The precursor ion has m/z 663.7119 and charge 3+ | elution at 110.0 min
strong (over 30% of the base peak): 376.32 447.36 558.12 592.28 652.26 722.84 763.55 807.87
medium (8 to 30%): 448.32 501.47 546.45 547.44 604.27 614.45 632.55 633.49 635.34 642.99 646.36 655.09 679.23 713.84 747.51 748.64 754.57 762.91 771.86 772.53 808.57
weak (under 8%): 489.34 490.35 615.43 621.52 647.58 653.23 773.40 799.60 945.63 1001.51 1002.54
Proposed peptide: [TMT6plex]-QMPLSSAGLQNSVAK[TMT6plex]
Probability: 0.99
Other candidates: none in contention
Modified residues: a TMT 6/10/11-plex tag on the N-terminus and a TMT 6/10/11-plex tag on K15 | Formula: C80[13C]8H151N21[15N]2O26S | Explained intensity: 48% | Bond coverage: 9 of 14 | From protein: MAP7 domain-containing protein 3 (MAP7D3, Q8IWC1) | Taxon: Homo sapiens | Observed mass: 1988.114 Da | Order taken from the database: Q1-M2, P3-L4, S5-G8
Peak labels: 376.32 = y1, 447.36 = y2, 448.32 = y2 M+1, 489.34 = b2, 501.47 = b8++, 546.45 = y3, 558.12 = b9++, 646.36 = y11++, 679.23 = b11++, 722.84 = b12++, 747.51 = y5, 762.91 = b13-H2O++, 771.86 = b13++, 807.87 = b14++, 1001.51 = b8

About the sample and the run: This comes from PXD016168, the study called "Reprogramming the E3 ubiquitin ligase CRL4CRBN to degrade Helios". Sample source (organism): Homo sapiens. Sample details: run type: fraction series; strain: Jurkat; material: cells; health: T-cell acute lymphoblastic leukemia cell line; time: 4 hours; tmt channels: vehicle (DMSO) x3, ALV1 1 µM, ALV2 1 µM; fraction: 20. Protein digestion was performed with trypsin. Acquisition: CID on Orbitrap Fusion Lumos. Fragments were measured at unit resolution, so match them within 0.5 m/z.